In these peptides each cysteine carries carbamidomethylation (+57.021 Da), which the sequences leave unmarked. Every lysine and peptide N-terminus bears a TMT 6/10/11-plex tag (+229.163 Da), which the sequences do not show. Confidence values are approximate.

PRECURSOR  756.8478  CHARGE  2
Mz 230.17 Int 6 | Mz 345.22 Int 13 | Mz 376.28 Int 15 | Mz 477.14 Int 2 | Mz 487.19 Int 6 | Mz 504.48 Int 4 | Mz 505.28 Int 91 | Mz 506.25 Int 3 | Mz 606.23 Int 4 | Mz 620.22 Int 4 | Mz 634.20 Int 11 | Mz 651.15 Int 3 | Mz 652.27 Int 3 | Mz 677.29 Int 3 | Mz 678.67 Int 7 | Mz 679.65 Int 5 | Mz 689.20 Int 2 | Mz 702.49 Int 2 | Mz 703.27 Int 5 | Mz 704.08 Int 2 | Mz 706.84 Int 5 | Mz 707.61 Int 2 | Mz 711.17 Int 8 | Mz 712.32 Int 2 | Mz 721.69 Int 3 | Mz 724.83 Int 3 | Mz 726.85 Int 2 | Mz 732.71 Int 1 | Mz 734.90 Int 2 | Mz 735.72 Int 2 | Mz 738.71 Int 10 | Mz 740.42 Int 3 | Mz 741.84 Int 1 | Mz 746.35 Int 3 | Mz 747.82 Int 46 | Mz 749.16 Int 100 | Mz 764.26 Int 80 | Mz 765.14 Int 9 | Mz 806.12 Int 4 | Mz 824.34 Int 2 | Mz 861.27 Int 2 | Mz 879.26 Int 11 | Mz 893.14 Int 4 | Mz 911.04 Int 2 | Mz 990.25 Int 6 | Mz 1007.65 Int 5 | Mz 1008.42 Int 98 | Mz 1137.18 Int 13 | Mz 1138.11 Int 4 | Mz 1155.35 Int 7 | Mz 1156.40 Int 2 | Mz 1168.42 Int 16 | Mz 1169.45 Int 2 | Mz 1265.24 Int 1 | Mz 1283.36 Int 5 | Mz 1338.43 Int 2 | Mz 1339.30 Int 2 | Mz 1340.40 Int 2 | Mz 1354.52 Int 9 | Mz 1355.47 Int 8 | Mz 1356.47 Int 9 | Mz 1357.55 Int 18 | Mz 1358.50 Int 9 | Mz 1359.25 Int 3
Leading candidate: DCEDGSDEK (prob. 99%)
Modifications: only the fixed ones; Theoretical neutral mass: 1511.6815 Da; Matched intensity: 74%; Cleavages seen: 7 of 8; Source protein: Low-density lipoprotein receptor-related protein 1B (Lrp1b, Q9JI18); Position in protein: 1078-1086; Taxon: Mus musculus; Measured neutral mass: 1511.681 Da; Order not fixed by the main ion series: D7-E8
Fragment matches:
* 749.16 = b4
* 1008.42 = y7
* 505.28 = y2 or b2
* 764.26 = y5
* 747.82 = prec-18^2
* 1168.42 = y8
* 376.28 = y1
* 1137.18 = b8
* 345.22 = b1
* 879.26 = y6
* 634.20 = b3
* 765.14 = y5+i
* 1138.11 = b8+i
* 620.22 = y3
* 806.12 = b5
* 606.23 = a3
* 893.14 = b6
* 746.35 = y5-18
* 1169.45 = y8+i
* 861.27 = y6-18
* 477.14 = a2

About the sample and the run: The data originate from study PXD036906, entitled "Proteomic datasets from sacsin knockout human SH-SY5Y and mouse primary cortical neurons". Sample origin: Mus musculus. Protease for the digest: trypsin. Dissociation method: CID. Fragment masses are of low resolution, good to about 0.5 m/z.